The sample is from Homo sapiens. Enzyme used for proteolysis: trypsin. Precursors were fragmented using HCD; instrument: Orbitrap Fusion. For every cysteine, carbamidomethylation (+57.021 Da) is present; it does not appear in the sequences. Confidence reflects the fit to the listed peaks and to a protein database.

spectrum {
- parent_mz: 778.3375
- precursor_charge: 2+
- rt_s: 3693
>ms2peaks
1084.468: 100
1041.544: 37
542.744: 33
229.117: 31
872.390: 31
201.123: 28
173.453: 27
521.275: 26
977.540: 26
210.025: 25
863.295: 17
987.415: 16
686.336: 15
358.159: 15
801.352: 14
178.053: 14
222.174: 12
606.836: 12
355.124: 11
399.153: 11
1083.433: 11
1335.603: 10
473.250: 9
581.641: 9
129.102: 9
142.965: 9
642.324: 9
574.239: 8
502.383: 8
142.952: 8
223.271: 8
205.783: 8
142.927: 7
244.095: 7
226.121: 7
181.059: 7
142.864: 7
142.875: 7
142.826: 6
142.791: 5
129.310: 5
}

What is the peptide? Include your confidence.
VEENPDADSDFDAK(+4) (almost certain)

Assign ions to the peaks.
ion	m/z
a2+	201.123
y2+	222.174
b2+	229.117
b3+	358.159
y7+	801.352
y8+	872.390
y9+	987.415
y10+	1084.468

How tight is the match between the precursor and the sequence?
Calc. m/z 778.3385, error -1.2 ppm.

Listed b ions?
b2 and b3.

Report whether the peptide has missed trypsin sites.
Zero missed sites.